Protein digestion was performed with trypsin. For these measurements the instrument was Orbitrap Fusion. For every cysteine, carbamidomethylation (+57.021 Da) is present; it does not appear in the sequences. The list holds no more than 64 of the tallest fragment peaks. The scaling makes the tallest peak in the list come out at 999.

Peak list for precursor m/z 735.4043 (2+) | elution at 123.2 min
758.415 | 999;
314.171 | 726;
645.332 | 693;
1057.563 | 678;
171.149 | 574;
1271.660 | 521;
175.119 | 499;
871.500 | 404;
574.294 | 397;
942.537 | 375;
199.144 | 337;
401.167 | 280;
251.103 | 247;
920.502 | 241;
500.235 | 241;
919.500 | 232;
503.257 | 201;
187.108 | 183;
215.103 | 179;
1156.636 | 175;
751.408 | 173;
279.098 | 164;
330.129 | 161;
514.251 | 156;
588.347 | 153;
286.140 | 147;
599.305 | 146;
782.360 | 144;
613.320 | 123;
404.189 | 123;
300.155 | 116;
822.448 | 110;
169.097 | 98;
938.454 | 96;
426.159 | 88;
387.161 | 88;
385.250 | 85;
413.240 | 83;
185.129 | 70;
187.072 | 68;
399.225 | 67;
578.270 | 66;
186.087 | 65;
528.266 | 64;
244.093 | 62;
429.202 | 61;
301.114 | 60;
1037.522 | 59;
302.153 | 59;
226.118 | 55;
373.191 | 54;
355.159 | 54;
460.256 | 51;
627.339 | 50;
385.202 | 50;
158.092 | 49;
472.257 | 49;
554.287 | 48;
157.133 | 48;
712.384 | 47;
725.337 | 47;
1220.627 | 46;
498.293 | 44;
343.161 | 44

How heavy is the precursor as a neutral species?
1468.794 Da [(m/z − 1.00728) × 2].

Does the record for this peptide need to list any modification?
No, there is none to report.

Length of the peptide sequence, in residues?
Residues: 14.

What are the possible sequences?
VVDVDAILAAVNDR - 0.99

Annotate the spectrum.
175.119 y1; 404.189 y3; 503.257 y4; 574.294 y5; 645.332 y6; 758.415 y7; 871.500 y8; 942.537 y9; 1057.563 y10; 1156.636 y11; 1271.660 y12; 199.144 b2; 314.171 b3; 413.240 b4; 528.266 b5; 599.305 b6; 712.384 b7; 158.092 y1-NH3; 387.161 y3-NH3; 171.149 a2; 157.133 AI-CO internal; 185.129 AI internal; 187.072 DA internal; 187.108 VD-CO internal; 215.103 VD internal; 286.140 VDA internal; 300.155 DAI internal; 330.129 DVD internal; 399.225 VDAI internal; 401.167 DVDA internal
Likely interfering peptide: GMLAVLPQEAGVVGVGFGSAGMR, 3+, precursor 735.05. Ions: 302.153 b3; 373.191 b4; 472.257 b5; 578.270 y6; 725.337 y7; 782.360 y8; 938.454 y10; 1037.522 y11